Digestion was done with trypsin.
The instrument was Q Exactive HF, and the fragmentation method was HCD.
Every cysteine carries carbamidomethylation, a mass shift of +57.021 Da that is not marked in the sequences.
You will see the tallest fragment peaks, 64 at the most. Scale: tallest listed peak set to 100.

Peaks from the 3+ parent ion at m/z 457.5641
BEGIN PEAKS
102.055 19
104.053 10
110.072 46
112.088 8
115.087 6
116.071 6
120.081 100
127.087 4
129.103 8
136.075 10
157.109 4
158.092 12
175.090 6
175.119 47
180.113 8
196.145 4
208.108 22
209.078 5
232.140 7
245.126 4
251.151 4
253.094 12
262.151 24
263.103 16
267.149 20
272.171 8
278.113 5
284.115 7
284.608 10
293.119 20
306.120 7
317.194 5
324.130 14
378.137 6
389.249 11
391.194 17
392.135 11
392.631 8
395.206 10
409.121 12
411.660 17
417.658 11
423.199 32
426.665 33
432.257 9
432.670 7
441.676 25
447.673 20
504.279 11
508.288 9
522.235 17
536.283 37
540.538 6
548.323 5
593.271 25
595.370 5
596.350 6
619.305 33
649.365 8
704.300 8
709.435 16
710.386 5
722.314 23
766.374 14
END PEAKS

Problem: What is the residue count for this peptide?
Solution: A total of 12 residues.

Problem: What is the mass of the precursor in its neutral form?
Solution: Neutral mass: 1369.670 Da; formula: (m/z − 1.00728) × 3.

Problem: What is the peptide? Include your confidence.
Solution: HDAVLIEAMESR (prob. 99%)

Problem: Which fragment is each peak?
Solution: 102.055 is E immonium, 104.053 is M immonium, 110.072 is H immonium, 112.088 is R-NH3 immonium, 157.109 is y1-H2O, 158.092 is y1-NH3, 175.119 is y1, 245.126 is y2-NH3, 253.094 is b2, 262.151 is y2, 306.120 is b3-H2O, 324.130 is b3, 391.194 is y3, 395.206 is a4, 423.199 is b4, 508.288 is a5, 522.235 is y4, 536.283 is b5, 593.271 is y5, 649.365 is b6, 704.300 is y6-H2O, 722.314 is y6

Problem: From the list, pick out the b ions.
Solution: b2, b3, b4, b5 and b6.

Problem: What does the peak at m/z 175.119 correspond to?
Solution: You are looking at y1 at m/z 175.119, which corresponds to the last residue (R), charge 1+.